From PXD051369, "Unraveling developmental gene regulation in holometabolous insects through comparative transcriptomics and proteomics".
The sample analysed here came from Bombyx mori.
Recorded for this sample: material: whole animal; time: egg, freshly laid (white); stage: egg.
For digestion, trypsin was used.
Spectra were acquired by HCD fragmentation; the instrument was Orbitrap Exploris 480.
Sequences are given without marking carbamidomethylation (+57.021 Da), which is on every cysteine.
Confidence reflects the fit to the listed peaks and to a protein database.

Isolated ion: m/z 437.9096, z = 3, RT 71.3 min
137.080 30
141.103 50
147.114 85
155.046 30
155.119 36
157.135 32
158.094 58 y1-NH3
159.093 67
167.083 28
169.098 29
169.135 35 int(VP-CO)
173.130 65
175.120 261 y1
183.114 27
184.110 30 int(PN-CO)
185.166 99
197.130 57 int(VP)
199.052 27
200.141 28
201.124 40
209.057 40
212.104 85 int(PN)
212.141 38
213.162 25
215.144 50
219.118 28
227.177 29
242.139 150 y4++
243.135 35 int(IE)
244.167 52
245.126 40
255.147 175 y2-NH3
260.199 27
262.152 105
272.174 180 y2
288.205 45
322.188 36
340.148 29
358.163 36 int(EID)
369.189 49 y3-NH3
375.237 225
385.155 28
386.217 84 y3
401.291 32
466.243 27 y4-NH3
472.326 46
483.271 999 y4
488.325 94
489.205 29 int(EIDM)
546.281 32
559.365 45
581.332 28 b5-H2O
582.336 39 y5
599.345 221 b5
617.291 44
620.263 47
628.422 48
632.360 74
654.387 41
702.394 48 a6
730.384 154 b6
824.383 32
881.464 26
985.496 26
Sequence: KIEIDMVPNPR
P(correct): 0.99
Modified residues: none | Theoretical neutral mass: 1310.7017 Da | Error: +4.0 ppm | Share of listed intensity explained: 57% | Backbone bonds with an ion: 6 of 10 | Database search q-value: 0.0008 | Protein match: Phenoloxidase-activating factor 2 (733001, Q1HPQ5) | Protein's organism: Bombyx mori | Order not fixed by the main ion series: K1-D5